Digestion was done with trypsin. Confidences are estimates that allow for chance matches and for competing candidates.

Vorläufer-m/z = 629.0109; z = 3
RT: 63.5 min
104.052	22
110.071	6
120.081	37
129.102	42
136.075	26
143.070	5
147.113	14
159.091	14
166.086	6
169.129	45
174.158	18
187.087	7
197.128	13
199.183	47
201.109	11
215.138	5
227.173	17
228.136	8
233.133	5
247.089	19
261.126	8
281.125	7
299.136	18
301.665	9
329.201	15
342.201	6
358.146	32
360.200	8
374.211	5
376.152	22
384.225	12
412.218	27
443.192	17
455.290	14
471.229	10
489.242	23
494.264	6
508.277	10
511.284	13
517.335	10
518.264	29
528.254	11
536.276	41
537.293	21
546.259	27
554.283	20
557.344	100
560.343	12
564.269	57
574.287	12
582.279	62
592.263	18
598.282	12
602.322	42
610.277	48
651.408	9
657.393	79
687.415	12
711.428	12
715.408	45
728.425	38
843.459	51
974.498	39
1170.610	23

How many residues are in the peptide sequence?
The peptide is 17 residues long.

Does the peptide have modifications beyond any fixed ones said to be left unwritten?
Yes. Reportable: oxidation on M5.

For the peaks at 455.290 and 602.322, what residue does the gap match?
That is a gap of 147.032, so it matches methionine (M) with oxidation (residue mass 147.035).

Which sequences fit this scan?
LIEVM(+15.99)LPVMDAPSNLVK - 99%

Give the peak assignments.
104.052 [imm(M)], 129.102 [y1-18], 147.113 [y1], 199.183 [a2], 227.173 [b2], 281.125 [internal-PSN-18], 299.136 [internal-PSN], 329.201 [y6^2+], 342.201 [internal-IEV], 358.146 [internal-EVM(+15.99)-18], 376.152 [internal-EVM(+15.99)], 412.218 [internal-PSNL], 455.290 [b4], 489.242 [internal-IEVM(+15.99)], 511.284 [internal-PSNLV], 537.293 [y10^2+], 560.343 [y5], 602.322 [b5], 651.408 [b6-64], 657.393 [y6], 687.415 [a6], 715.408 [b6], 728.425 [y7], 843.459 [y8], 974.498 [y9], 1170.610 [y11]

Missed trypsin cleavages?
No site was missed.

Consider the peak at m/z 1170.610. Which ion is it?
The peak at m/z 1170.610 belongs to y11, i.e. the last 11 residues (PVMDAPSNLVK), charge 1+.